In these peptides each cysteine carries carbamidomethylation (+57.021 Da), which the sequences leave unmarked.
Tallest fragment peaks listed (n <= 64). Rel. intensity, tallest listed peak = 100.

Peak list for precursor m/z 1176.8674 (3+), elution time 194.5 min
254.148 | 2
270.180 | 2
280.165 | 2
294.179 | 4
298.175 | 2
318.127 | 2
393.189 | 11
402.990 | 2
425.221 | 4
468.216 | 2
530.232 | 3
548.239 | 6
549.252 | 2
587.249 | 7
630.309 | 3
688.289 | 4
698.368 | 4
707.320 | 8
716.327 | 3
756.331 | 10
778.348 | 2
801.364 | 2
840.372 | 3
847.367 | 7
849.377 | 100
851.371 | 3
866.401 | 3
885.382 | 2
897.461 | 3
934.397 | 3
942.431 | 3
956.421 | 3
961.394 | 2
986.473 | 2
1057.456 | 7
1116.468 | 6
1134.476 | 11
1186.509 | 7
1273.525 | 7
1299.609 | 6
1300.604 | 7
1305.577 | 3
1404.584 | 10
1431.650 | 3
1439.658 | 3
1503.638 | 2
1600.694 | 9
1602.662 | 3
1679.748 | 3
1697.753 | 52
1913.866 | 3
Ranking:
1. MVSETPAMSAEPTVLASEPPVMSETAETFDSMR, probability 0.99
Chemical formula: C148H238N36O55S4; Monoisotopic mass: 3527.5816 Da; Error: -0.4 ppm; Cleavages seen: 17 of 32; From protein: Protein SON (SON, P18583); Organism: Homo sapiens
Peak identities: 280.165: int(PTV-H2O); 294.179: int(PPV); 298.175: int(PTV); 318.127: int(SET); 393.189: y3+; 425.221: int(PPVM); 530.232: b5-H2O+; 548.239: b5+; 587.249: int(PAMSAE); 716.327: b7+; 756.331: y6+; 840.372: y15-H2O++; 847.367: b8+; 849.377: y15++; 885.382: y7+; 934.397: b9+; 956.421: y8+; 1057.456: y9+; 1116.468: b11-H2O+; 1134.476: b11+; 1186.509: y10+; 1273.525: y11+; 1404.584: y12+; 1431.650: b14+; 1503.638: y13+; 1600.694: y14+; 1679.748: y15-H2O+; 1697.753: y15+

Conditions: The sample comes from Homo sapiens. Note that fragmentation was by HCD.